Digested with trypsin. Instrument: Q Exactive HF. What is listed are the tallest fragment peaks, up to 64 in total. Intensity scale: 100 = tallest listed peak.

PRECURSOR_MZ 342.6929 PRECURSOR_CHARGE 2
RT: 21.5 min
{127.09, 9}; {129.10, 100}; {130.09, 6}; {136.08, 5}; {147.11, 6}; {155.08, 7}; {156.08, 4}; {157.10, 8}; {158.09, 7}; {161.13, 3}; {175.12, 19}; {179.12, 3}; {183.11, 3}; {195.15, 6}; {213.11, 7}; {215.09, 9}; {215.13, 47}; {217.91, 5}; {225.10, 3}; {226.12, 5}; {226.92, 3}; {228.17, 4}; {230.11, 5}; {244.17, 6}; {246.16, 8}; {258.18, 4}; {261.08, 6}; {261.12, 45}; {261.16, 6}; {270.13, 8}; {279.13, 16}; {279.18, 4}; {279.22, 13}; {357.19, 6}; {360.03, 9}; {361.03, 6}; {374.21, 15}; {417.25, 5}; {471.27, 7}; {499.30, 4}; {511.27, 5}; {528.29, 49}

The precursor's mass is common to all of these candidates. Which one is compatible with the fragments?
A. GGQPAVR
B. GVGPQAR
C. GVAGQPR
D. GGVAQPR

GVGPQAR, candidate B.

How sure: secure, 98%
Ion assignments:
ion	m/z
internal GP-CO	127.09
a2	129.10
internal GP	155.08
b2	157.10
y1-NH3	158.09
y1	175.12
internal PQ	226.12
y2	246.16
y3-NH3	357.19
y3	374.21
y4	471.27
y5-NH3	511.27
y5	528.29